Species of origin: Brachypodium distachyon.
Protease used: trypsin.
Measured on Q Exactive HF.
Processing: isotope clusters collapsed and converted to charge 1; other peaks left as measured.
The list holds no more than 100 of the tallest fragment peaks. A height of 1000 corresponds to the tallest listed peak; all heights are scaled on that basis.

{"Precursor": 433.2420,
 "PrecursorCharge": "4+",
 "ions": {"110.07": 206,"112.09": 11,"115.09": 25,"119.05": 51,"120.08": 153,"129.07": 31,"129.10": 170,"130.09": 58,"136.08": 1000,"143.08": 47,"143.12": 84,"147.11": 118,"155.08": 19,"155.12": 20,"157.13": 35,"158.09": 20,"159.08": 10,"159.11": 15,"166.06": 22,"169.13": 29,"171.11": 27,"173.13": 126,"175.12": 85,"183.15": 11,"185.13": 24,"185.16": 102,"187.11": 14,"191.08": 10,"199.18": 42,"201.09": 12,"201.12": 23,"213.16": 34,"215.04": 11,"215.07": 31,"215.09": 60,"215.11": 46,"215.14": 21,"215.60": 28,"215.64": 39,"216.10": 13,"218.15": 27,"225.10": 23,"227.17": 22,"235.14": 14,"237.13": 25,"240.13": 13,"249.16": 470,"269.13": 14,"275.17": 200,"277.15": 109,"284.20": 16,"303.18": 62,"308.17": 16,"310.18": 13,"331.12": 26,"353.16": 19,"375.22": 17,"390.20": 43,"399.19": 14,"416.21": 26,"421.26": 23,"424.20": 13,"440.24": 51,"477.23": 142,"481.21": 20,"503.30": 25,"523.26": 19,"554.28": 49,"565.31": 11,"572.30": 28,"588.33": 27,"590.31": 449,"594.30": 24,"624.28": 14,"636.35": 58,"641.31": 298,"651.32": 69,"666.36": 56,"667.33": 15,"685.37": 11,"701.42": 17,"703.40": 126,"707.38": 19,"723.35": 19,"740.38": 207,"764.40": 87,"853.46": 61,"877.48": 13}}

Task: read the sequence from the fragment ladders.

The precursor, m/z 433.2420 with charge state 4+, has neutral mass 1728.939 Da.

We read the y series from the C-terminus, starting from water plus a proton (19.018):
y1 175.12: +156.10 = R
y? 303.18: +128.06 = a gap that may be Q, or A + G (this step gives no order)
y? 440.24: +137.06 = H
y? 554.28: +114.04 = N
y? 641.31: +87.03 = S
y? 740.38: +99.07 = V
y? 853.46: +113.08 = L/I
The whole peptide (MH+) lies 876.49 above the last y ion, matching a gap that this step does not resolve

We read the b series from the N-terminus, starting from a proton (1.007):
b2 185.13: +184.12 = a gap that may be A + L/I (this step gives no order)
b3 284.20: +99.07 = V
b4 421.26: +137.06 = H
b6 565.31: +144.05 = a gap that may be G + S (this step gives no order)
b7 636.35: +71.04 = A
b8 707.38: +71.03 = A
b9 764.40: +57.02 = G
b10 877.48: +113.08 = L/I

Result: [gap 184.12]VH[gap 144.05]AAGLLVSNH[gap 128.06]R, incomplete where a mass is shown. Leu and Ile weigh the same, so both are written L.

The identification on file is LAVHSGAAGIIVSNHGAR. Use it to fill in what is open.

- LA: calculated 184.121, observed 184.12
- SG: calculated 144.053, observed 144.05
- GA: calculated 128.059, observed 128.06
Whole peptide: calculated 1728.938 Da, measured 1728.939.

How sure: firm
Marked peaks: 110.07 -> immonium H | 112.09 -> immonium R-NH3 | 157.13 -> a2 | 158.09 -> y1-NH3 | 175.12 -> y1 | 185.13 -> b2 | 216.10 -> int. SGA | 269.13 -> y5-NH3²⁺ | 284.20 -> b3 | 303.18 -> y3 | 308.17 -> int. AVH | 353.16 -> int. HSGA | 421.26 -> b4 | 440.24 -> y4 | 554.28 -> y5 | 565.31 -> b6 | 624.28 -> y6-NH3 | 636.35 -> b7 | 641.31 -> y6 | 707.38 -> b8 | 723.35 -> y7-NH3 | 740.38 -> y7 | 764.40 -> b9 | 853.46 -> y8 | 877.48 -> b10